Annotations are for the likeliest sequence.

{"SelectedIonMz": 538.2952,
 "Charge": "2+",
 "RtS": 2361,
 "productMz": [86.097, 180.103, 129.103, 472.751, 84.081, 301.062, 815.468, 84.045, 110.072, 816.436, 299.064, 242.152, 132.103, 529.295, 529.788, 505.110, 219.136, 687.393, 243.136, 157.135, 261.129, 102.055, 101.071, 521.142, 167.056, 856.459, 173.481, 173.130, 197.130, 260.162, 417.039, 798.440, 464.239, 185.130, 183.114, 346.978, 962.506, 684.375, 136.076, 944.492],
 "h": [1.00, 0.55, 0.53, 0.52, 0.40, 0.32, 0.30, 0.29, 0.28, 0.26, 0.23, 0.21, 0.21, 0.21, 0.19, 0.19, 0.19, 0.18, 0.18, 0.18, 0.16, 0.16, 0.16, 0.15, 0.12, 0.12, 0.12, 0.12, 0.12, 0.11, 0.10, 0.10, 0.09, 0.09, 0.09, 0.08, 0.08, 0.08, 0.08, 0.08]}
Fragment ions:
imm(E-H2O) 84.045
imm(K-NH3) 84.081
imm(L/I) 86.097
imm(Q) 101.071
imm(E) 102.055
y1 132.103
b2-CH4SO 197.130
y2-H2O 242.152
y2-NH3 243.136
y2 260.162
b2 261.129
b8-NH3++ 464.239
b8++ 472.751
precursor-H2O++ 529.295
precursor-NH3++ 529.788
b6 687.393
y7-NH3 798.440
y7 815.468
b7 816.436
b8 944.492
y8 962.506
Leading candidate: IM[Oxidation]AKQVEQL (99%)
Modified residues: oxidation on M2; Molecular formula: C46H82N12O15S; Precursor error: +1.4 ppm; Intensity explained: 58%; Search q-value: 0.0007; From protein: Eukaryotic translation initiation factor 3 subunit A (EIF3A, Q14152); Position in protein: 669-677; Organism: Homo sapiens; Measured neutral mass: 1074.576 Da; Residues whose order the peaks leave open: A3-V6

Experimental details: The sample material stems from Homo sapiens. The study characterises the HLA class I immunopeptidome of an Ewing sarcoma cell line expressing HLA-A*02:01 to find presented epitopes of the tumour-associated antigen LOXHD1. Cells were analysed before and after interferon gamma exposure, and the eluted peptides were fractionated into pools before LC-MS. Sample details: run type: fraction series; strain: SK-N-MC expressing HLA-A*02:01; material: cells; health: Ewing sarcoma; treatment: interferon gamma; dose: 100 IU/mL; time: 24 h; extract: HLA class I peptides (bb7.2 immunoprecipitation); fraction: 5. Peptides analyzed as is, no protease digest. The measurements used Orbitrap Fusion as the mass spectrometer and HCD for fragmentation.